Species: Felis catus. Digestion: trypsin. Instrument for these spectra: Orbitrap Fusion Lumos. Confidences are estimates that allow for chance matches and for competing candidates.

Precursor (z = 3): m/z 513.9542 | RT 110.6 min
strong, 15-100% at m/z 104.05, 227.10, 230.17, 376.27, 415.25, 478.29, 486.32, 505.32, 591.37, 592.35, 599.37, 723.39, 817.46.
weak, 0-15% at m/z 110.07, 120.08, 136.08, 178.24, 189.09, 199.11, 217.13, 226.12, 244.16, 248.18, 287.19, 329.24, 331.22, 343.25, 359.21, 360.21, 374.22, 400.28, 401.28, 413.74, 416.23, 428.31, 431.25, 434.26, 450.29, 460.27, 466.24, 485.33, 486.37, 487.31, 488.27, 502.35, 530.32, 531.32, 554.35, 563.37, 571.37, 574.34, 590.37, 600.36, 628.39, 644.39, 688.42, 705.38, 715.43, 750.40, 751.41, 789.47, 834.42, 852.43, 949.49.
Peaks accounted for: 376.27 = y1 +K(tmt); 505.32 = y2 +E; 592.35 = y3 +S; 723.39 = y4 +M; 852.43 = y5 +E; 949.49 = y6 +P; 331.22 = b1 +(tmt)-T; 478.29 = b2 +F; 591.37 = b3 +L; 688.42 = b4 +P; 817.46 = b5 +E; 487.31 = y2-H2O; 244.16 = y2-H2O²⁺; 574.34 = y3-H2O; 705.38 = y4-H2O; 834.42 = y5-H2O; 466.24 = y6-H2O²⁺; 460.27 = b2-H2O; 450.29 = a2; 563.37 = a3; 789.47 = a5; 199.11 = int. PE-CO; 227.10 = int. PE; 104.05 = M immonium; 120.08 = F immonium; 230.17 = tag ion
Proposed peptide: (tmt)-TFLPEMSEK(tmt) (high, 99%)
Elemental formula: C64[13C]8H116N12[15N]2O20S
Mass error: -0.8 ppm
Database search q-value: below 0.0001
Stretches of unproven order: none